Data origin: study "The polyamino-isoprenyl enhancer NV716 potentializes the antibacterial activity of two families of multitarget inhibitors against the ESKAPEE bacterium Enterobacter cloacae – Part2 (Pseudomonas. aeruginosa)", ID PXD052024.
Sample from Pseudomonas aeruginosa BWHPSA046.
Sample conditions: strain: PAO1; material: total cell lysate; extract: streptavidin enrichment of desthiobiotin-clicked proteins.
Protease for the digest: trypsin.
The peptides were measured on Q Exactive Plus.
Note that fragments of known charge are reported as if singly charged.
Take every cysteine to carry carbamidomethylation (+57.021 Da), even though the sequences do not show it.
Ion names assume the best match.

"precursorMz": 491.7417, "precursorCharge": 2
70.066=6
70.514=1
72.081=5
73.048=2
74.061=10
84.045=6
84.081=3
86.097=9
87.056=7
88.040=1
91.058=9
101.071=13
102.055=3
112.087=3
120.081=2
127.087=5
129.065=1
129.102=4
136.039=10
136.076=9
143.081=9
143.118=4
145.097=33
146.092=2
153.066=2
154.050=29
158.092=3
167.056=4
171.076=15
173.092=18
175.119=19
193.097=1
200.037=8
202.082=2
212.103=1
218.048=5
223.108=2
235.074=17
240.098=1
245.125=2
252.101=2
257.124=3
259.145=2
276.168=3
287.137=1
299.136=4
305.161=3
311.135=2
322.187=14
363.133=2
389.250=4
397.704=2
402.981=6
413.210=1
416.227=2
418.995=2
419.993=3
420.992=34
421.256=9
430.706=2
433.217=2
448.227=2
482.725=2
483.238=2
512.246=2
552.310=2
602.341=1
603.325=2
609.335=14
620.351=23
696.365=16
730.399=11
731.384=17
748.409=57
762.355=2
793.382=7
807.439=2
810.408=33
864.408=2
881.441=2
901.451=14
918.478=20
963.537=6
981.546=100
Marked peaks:
mz,ion
175.119,y1
322.187,y2
421.256,y3
620.351,y5
748.409,y6
448.227,y7²⁺
235.074,b2
363.133,b3
158.092,y1-NH3
305.161,y2-NH3
603.325,y5-NH3
731.384,y6-NH3
416.227,y7-CH4SO²⁺
171.076,b2-CH4SO
299.136,b3-CH4SO
72.081,imm(V)
84.045,imm(Q-NH3)
101.071,imm(Q)
112.087,imm(R-NH3)
120.081,imm(F)
Suggested sequence: SM[Oxidation]QQAVFR
Probability: 99%
Alternatives: n/a
Mods: oxidation on M2
Molecular formula: C41H67N13O13S
Precursor mass error: -1.4 ppm
Share of listed intensity explained: 30%
Order not fixed by the main ion series: Q4-A5